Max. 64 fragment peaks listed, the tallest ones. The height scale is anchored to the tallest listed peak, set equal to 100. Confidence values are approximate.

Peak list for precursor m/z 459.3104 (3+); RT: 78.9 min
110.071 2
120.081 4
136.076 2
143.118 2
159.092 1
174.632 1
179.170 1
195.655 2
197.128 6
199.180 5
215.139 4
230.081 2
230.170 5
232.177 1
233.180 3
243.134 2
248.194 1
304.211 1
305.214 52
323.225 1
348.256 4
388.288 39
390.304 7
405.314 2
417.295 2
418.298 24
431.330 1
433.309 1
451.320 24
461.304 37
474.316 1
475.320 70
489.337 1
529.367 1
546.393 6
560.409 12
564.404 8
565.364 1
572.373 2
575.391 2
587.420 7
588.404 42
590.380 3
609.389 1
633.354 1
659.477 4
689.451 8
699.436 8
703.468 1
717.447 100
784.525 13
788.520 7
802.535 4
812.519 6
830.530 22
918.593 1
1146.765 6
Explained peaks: none made
Peptide matches: no confident match

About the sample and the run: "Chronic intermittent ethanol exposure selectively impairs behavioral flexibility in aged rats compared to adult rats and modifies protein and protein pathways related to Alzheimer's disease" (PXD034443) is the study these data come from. Origin (species): Rattus norvegicus. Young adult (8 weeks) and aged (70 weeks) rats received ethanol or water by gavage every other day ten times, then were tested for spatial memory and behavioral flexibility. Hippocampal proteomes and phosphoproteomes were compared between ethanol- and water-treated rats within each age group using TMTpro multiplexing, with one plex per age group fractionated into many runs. Sample conditions: material: hippocampus; time: aged (70 weeks old at start); tmt mix: ethanol gavage and water gavage rats; fraction: 14. Proteolysis: trypsin. The instrument was Q Exactive HF.